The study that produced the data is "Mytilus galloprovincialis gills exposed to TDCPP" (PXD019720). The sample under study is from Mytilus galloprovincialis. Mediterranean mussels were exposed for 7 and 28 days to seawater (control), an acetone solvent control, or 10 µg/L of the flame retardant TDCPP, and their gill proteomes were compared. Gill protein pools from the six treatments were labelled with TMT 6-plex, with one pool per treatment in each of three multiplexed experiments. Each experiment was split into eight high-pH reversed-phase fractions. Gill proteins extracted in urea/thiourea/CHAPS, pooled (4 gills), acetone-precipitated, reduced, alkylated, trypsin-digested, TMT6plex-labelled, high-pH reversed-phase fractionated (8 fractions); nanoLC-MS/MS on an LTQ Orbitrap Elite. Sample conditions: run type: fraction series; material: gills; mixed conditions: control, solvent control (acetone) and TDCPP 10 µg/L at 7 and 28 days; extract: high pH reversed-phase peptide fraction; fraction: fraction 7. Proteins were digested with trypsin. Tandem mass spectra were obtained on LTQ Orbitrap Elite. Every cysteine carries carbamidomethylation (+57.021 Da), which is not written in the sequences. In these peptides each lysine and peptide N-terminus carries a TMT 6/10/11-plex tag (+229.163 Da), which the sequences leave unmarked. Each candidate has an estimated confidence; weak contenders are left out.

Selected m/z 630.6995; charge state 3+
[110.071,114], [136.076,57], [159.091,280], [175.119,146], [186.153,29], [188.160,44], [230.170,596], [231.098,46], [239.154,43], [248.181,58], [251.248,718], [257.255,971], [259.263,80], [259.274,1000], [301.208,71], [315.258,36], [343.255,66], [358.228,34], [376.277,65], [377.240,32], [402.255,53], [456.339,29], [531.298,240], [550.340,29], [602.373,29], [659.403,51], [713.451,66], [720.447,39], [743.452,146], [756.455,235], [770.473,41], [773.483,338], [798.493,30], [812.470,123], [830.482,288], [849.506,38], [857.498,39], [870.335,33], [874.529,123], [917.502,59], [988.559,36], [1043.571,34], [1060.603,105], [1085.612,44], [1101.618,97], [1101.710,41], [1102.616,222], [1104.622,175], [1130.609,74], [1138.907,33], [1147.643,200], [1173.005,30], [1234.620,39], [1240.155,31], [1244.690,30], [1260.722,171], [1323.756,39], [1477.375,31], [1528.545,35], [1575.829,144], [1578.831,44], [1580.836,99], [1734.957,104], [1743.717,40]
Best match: ATEVLSWTPGSKR
Certainty: 99%
Mods: only the fixed ones
Elemental formula: C79[13C]8H142N20[15N]2O24
Mass error: -0.5 ppm
Share of listed intensity explained: 39%
Bonds covered: 9 of 12
Precursor neutral mass: 1889.077 Da
What each peak is: 175.119 -> y1, 773.483 -> y5, 874.529 -> y6, 1060.603 -> y7, 1147.643 -> y8, 1260.722 -> y9, 301.208 -> b1, 402.255 -> b2, 531.298 -> b3, 743.452 -> b5, 830.482 -> b6, 659.403 -> y4-17, 756.455 -> y5-17, 857.498 -> y6-17, 1130.609 -> y8-17, 812.470 -> b6-18, 159.091 -> imm. W, 230.170 -> cleaved tag